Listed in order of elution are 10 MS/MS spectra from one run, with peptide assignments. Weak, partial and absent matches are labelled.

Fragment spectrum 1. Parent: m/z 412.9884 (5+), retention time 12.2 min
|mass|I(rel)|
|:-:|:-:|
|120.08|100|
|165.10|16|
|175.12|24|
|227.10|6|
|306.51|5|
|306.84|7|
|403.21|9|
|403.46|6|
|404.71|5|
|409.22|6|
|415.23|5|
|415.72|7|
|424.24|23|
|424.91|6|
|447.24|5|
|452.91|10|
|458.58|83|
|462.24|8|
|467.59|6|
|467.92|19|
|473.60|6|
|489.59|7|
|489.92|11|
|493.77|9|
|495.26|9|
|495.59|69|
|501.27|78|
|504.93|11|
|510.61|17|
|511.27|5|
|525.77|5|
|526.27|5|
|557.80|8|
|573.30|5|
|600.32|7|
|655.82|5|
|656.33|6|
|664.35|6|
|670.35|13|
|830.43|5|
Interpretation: C(cam)SC(cam)LC(cam)DPAGPLPSPATTTR
Confidence: 0.60
Explained peaks: 175.12 = y1 | 415.72 = y8++ | 830.43 = y8

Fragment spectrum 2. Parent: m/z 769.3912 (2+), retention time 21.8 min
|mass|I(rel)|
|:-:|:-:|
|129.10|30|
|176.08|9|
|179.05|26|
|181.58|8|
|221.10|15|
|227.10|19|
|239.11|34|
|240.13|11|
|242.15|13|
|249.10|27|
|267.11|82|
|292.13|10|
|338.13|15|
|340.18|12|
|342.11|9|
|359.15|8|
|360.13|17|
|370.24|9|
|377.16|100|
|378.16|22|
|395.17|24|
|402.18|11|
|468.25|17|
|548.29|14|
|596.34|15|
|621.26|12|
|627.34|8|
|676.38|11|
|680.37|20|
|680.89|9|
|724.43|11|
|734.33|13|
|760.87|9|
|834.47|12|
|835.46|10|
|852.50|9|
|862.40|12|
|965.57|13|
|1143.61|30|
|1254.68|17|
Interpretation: HEQPELQKKQLC(cam)
Confidence: 0.99
Explained peaks: 179.05 = y1 | 227.10 = internal PE | 239.11 = a2 | 242.15 = internal LQ | 249.10 = b2-H2O | 267.11 = b2 | 292.13 = y2 | 340.18 = internal PEL | 370.24 = internal LQK | 377.16 = b3-H2O | 395.17 = b3 | 468.25 = internal QPEL | 548.29 = y4 | 621.26 = b5 | 627.34 = y10-H2O++ | 676.38 = y5 | 680.37 = b11++ | 724.43 = internal PELQKK | 734.33 = b6 | 760.87 = p-NH3++ | 862.40 = b7 | 1143.61 = y9

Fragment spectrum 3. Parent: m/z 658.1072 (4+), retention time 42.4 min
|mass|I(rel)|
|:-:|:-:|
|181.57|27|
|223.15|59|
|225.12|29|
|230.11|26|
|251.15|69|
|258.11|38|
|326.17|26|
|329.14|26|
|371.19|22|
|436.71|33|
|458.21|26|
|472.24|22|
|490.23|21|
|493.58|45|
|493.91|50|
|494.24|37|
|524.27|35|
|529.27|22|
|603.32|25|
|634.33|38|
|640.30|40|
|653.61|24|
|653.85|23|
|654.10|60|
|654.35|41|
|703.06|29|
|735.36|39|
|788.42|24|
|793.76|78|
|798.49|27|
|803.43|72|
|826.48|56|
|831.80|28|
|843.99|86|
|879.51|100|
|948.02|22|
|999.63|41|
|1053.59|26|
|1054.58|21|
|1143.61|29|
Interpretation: HLAMAPNHAVVSRMDKVERLKQV
Confidence: 0.90
Explained peaks: 223.15 = a2 | 251.15 = b2 | 436.71 = b8++ | 472.24 = b9++ | 524.27 = b5 | 653.61 = p-H2O++++ | 653.85 = p-NH3++++ | 735.36 = b7 | 793.76 = y21+++ | 843.99 = y14++ | 879.51 = y15++ | 948.02 = y16++ | 999.63 = y8 | 1053.59 = y18++

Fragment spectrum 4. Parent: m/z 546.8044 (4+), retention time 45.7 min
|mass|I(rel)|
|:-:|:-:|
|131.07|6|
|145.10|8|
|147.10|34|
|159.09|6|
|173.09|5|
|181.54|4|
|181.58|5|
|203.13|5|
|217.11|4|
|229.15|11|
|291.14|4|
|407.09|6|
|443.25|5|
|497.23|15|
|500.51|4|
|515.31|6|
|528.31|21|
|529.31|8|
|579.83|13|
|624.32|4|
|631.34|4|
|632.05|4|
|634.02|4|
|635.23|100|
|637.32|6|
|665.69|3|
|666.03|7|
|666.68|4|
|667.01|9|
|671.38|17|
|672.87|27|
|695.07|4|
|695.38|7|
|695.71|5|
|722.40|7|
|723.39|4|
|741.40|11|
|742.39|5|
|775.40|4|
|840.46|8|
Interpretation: TAIRNGQVWEESLKRLRQ
Confidence: 0.90
Explained peaks: 145.10 = a2 | 159.09 = W immonium | 173.09 = b2 | 515.31 = y8++ | 579.83 = y9++ | 671.38 = y16+++ | 672.87 = y10++ | 722.40 = y11++ | 723.39 = b7-H2O | 741.40 = b7 | 840.46 = b8

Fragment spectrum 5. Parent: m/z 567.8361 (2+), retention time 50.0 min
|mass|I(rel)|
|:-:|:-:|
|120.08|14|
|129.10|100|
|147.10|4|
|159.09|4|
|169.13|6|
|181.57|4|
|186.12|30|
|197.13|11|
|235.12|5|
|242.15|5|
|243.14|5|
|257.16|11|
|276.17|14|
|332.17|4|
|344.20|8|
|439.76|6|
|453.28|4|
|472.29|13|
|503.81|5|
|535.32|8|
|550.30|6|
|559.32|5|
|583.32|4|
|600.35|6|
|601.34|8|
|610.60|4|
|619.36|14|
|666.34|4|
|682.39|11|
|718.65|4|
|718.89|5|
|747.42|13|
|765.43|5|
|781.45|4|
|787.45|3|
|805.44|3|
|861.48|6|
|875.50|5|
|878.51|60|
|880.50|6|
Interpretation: AGKPVFKFQL
Confidence: 0.99
Explained peaks: 120.08 = F immonium | 242.15 = y2-H2O | 243.14 = y2-NH3 | 257.16 = b3 | 344.20 = internal PVF | 439.76 = y7++ | 453.28 = b5 | 472.29 = internal KPVF | 503.81 = y8++ | 535.32 = y4 | 559.32 = p-NH3++ | 583.32 = b6-NH3 | 600.35 = b6 | 619.36 = internal PVFKF | 682.39 = y5 | 747.42 = internal PVFKFQ | 781.45 = y6 | 861.48 = y7-NH3 | 875.50 = b8 | 878.51 = y7

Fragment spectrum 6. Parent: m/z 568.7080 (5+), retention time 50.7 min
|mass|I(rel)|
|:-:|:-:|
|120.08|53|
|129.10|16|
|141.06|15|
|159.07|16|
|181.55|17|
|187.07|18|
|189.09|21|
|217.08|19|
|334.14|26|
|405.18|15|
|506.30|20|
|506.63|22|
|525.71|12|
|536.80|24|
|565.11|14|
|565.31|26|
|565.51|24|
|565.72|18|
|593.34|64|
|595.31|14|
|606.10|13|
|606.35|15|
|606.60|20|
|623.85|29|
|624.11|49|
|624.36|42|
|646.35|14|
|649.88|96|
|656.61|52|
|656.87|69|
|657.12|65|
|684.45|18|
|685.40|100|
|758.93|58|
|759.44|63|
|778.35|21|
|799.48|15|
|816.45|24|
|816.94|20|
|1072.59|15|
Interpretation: DTMAYEKRVLITKTLGKIAEKC(cam)DR
Confidence: 0.60
Explained peaks: 189.09 = a2 | 217.08 = b2 | 565.11 = p-H2O^5 | 565.31 = p-NH3^5 | 565.51 = p-NH3^5 isotope | 565.72 = p-NH3^5 2nd isotope | 595.31 = y10++ | 778.35 = y6 | 816.94 = y14++

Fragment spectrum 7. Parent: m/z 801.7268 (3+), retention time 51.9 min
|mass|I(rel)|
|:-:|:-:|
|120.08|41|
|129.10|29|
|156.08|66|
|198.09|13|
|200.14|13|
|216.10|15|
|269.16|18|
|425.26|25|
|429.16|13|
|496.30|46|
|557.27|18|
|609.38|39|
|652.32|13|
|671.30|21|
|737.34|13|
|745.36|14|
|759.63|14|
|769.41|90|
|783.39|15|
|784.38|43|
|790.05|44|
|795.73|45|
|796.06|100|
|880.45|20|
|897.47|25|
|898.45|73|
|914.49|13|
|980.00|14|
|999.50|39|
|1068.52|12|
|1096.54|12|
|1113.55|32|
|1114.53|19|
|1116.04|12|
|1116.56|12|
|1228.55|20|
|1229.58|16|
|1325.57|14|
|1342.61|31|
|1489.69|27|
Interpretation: QSETKNLLFNDNTEC(cam)LARLH
Confidence: 0.99
Explained peaks: 120.08 = F immonium | 156.08 = y1 | 198.09 = b2-H2O | 216.10 = b2 | 269.16 = y2 | 425.26 = y3 | 429.16 = b4-NH3 | 496.30 = y4 | 557.27 = y9++ | 609.38 = y5 | 671.30 = b6-NH3 | 745.36 = y12++ | 769.41 = y6 | 783.39 = b7-H2O | 784.38 = b7-NH3 | 795.73 = p-H2O+++ | 796.06 = p-NH3+++ | 880.45 = y7-H2O | 897.47 = b8-NH3 | 898.45 = y7 | 914.49 = b8 | 999.50 = y8 | 1113.55 = y9 | 1116.04 = b19-NH3++ | 1228.55 = y10 | 1325.57 = y11-NH3 | 1342.61 = y11 | 1489.69 = y12

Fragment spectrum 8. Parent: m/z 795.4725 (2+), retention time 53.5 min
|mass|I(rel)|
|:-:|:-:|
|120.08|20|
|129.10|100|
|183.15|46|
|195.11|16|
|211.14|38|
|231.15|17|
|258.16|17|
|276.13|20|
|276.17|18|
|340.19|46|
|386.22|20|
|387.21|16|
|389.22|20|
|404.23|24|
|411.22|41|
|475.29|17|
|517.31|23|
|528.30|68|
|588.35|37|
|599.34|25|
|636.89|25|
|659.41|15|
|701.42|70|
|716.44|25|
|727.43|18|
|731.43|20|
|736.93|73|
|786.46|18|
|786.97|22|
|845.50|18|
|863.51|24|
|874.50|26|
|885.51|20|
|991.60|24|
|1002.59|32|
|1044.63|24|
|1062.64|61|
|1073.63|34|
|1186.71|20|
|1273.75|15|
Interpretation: KFQLAKFKAPLEAV
Confidence: 0.99
Explained peaks: 120.08 = F immonium | 183.15 = internal PL-CO | 211.14 = internal PL | 258.16 = b2-H2O | 276.17 = b2 | 340.19 = internal PLE | 386.22 = b3-H2O | 387.21 = b3-NH3 | 389.22 = internal FQL | 404.23 = b3 | 411.22 = internal APLE | 517.31 = b4 | 528.30 = y5 | 588.35 = b5 | 599.34 = y6 | 636.89 = b11++ | 701.42 = b12++ | 716.44 = b6 | 727.43 = y7 | 731.43 = y13++ | 736.93 = b13++ | 786.46 = p-H2O++ | 786.97 = p-NH3++ | 845.50 = b7-H2O | 863.51 = b7 | 874.50 = y8 | 991.60 = b8 | 1002.59 = y9 | 1044.63 = b9-H2O | 1062.64 = b9 | 1073.63 = y10 | 1186.71 = y11

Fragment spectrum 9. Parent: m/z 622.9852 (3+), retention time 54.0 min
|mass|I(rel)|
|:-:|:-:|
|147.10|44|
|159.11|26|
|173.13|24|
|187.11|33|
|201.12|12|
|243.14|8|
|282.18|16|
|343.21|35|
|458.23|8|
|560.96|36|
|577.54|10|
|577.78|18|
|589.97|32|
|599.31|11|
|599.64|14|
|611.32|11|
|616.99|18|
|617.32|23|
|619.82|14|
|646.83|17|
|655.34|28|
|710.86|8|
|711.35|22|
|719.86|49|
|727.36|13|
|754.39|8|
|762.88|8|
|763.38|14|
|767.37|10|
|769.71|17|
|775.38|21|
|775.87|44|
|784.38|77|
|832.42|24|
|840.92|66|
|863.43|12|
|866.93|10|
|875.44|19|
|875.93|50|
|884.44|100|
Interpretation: VSRQGTVAGYGMVARESV
Confidence: 0.90
Explained peaks: 159.11 = a2 | 173.13 = internal TV-CO | 187.11 = b2 | 201.12 = internal TV | 343.21 = b3 | 560.96 = y16+++ | 589.97 = y17+++ | 611.32 = b6-H2O | 616.99 = p-H2O+++ | 617.32 = p-NH3+++ | 619.82 = y12++ | 762.88 = y15++ | 763.38 = y15++ isotope | 832.42 = y16-NH3++ | 840.92 = y16++ | 866.93 = b17-NH3++ | 875.44 = b17++ | 875.93 = y17-NH3++ | 884.44 = y17++

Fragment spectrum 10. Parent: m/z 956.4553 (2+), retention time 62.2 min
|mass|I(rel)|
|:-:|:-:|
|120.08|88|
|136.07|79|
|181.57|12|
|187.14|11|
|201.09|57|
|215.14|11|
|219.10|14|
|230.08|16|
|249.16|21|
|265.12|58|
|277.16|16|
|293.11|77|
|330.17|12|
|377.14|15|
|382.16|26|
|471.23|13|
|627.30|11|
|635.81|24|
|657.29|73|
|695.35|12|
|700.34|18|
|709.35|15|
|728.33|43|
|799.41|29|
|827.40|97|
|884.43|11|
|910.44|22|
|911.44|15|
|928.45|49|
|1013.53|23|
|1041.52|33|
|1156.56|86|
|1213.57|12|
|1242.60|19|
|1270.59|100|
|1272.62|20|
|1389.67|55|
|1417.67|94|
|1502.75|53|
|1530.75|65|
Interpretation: AENRADAVTLDGGFIYEA
Confidence: 0.99
Explained peaks: 120.08 = F immonium | 136.07 = Y immonium | 187.14 = internal TL-CO | 201.09 = b2 | 215.14 = internal TL | 219.10 = y2 | 230.08 = internal DGG | 249.16 = internal IY-CO | 265.12 = internal YE-CO | 277.16 = internal IY | 293.11 = internal YE | 330.17 = internal TLD | 377.14 = internal DGGF | 382.16 = y3 | 471.23 = b4 | 627.30 = b13-NH3++ | 635.81 = b13++ | 657.29 = b6 | 700.34 = b14-H2O++ | 709.35 = b14++ | 728.33 = b7 | 799.41 = y15++ | 827.40 = b8 | 910.44 = b9-H2O | 911.44 = b9-NH3 | 928.45 = b9 | 1041.52 = b10 | 1156.56 = b11 | 1213.57 = b12 | 1270.59 = b13 | 1389.67 = a14 | 1417.67 = b14 | 1502.75 = a15 | 1530.75 = b15

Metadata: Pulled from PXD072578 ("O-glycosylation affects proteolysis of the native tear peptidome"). Species: Homo sapiens. Sample conditions: material: tear fluid; extract: endogenous peptides (10 kDa filtrate). The samples were not digested with a protease. How were the spectra acquired? On Orbitrap Eclipse, using HCD.